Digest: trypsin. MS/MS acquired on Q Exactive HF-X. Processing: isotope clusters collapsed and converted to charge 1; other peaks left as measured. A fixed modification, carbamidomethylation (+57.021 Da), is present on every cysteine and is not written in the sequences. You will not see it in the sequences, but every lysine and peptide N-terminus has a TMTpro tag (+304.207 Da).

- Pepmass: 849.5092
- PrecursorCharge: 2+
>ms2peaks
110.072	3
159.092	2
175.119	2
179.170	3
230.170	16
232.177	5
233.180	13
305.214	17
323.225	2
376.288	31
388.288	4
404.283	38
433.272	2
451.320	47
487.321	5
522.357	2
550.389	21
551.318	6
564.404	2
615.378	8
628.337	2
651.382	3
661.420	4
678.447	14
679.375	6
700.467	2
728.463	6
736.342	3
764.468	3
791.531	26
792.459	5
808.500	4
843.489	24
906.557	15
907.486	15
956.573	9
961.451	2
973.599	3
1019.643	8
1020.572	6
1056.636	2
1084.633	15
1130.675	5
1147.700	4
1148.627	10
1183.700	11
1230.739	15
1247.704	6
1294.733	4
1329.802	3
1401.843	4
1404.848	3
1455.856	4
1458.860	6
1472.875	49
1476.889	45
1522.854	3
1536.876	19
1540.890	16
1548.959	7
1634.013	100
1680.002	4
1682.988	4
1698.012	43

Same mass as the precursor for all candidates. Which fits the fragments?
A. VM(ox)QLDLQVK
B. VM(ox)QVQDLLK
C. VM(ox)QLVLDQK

Answer: A
Matched b and y ions by option: 16 for A, 9 for B and 10 for C.

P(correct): 0.99
Ions assigned: 305.214 = cleaved tag, 376.288 = a(1), 404.283 = b(1), 451.320 = y(1), 487.321 = b(2)-CH4SO, 550.389 = y(2), 551.318 = b(2), 615.378 = b(3)-CH4SO, 651.382 = a(3), 661.420 = y(3)-NH3, 678.447 = y(3), 679.375 = b(3), 728.463 = b(4)-CH4SO, 764.468 = a(4), 791.531 = y(4), 792.459 = b(4), 843.489 = b(5)-CH4SO, 906.557 = y(5), 907.486 = b(5), 956.573 = b(6)-CH4SO, 1019.643 = y(6), 1020.572 = b(6), 1084.633 = b(7)-CH4SO, 1130.675 = y(7)-NH3, 1147.700 = y(7), 1148.627 = b(7), 1183.700 = b(8)-CH4SO, 1230.739 = y(8)-CH4SO, 1247.704 = b(8), 1294.733 = y(8), 1698.012 = precursor